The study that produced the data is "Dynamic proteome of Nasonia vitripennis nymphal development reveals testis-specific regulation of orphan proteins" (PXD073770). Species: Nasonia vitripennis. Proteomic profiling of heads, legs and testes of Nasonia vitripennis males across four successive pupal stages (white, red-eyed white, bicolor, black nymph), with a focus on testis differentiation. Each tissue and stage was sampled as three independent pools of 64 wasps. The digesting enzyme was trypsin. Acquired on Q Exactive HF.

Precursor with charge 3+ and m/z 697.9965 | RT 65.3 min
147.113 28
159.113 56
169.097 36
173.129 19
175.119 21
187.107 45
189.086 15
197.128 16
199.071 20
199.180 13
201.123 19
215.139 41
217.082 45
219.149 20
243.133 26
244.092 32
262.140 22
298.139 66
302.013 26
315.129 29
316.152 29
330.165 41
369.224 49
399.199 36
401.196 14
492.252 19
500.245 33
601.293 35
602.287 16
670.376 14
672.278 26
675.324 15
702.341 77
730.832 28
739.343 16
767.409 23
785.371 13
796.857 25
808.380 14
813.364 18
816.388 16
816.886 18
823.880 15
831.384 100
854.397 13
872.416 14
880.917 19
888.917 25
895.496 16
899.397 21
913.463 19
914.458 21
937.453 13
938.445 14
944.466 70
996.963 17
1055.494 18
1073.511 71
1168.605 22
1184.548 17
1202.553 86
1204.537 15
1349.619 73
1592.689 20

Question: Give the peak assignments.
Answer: 147.113 (y_1), 262.140 (y_2), 399.199 (y_3), 500.245 (y_4), 601.293 (y_5), 702.341 (y_6), 831.384 (y_7), 944.466 (y_8), 1073.511 (y_9), 1202.553 (y_10), 1349.619 (y_11), 739.343 (y_12^2), 796.857 (y_13^2), 888.917 (y_15^2), 996.963 (y_17^2), 187.107 (b_2), 316.152 (b_3), 1055.494 (y_9-H2O), 1184.548 (y_10-H2O), 730.832 (y_12-NH3^2), 169.097 (b_2-H2O), 298.139 (b_3-H2O), 872.416 (b_8-H2O), 159.113 (a_2), 189.086 (internal SE-CO), 199.071 (internal SE-H2O), 215.139 (internal EL-CO), 217.082 (internal SE), 243.133 (internal EL), 244.092 (internal DQ), 315.129 (internal ADQ), 330.165 (internal SEL)

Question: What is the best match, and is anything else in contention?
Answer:
#1 VSELADQFEELETTTHDK - 99%

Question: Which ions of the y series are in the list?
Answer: y1, y2, y3, y4, y5, y6, y7, y8, y9, y10, y11, y12, y13, y15 and y17.

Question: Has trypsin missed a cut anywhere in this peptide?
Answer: None were missed.

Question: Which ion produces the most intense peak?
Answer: For m/z 831.384, the assignment is y_7: the last 7 residues (ETTTHDK), charge 1+.

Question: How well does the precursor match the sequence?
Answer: The m/z calculates to 697.9954, so the error is +1.6 ppm.